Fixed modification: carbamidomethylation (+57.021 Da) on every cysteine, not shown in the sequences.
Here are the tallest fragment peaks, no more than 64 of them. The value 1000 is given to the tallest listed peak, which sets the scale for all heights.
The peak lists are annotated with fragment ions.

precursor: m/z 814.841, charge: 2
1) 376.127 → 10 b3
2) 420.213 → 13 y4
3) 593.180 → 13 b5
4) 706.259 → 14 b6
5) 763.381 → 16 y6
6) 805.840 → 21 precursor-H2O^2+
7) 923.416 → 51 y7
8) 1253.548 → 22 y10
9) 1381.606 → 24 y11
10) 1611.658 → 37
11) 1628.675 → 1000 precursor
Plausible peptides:
- CSQGCICK(hib)EASDK | strong
Mods: hydroxyisobutyrylation on K8; Molecular formula: C62H105N19O26S3; Calculated mass: 1627.6640 Da; Matched intensity: 97%; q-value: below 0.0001; From protein: Metallothionein-2 (Mt2, P02798); Protein's organism: Mus musculus

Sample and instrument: The sample was sourced from Mus musculus. Kidney tissue ground in liquid nitrogen and lysed in 8 M urea with deacetylase inhibitors (NAM, TSA). Proteins reduced with DTT, alkylated with iodoacetamide and digested with trypsin. Lactyl-lysine peptides enriched, analysed by LC-MS/MS on a timsTOF Pro. Sample details: material: kidney. The proteins had been digested by trypsin. Spectra from timsTOF Pro. These are deconvoluted peaks, so an ion of higher charge, the precursor included, can appear at its 1+ m/z.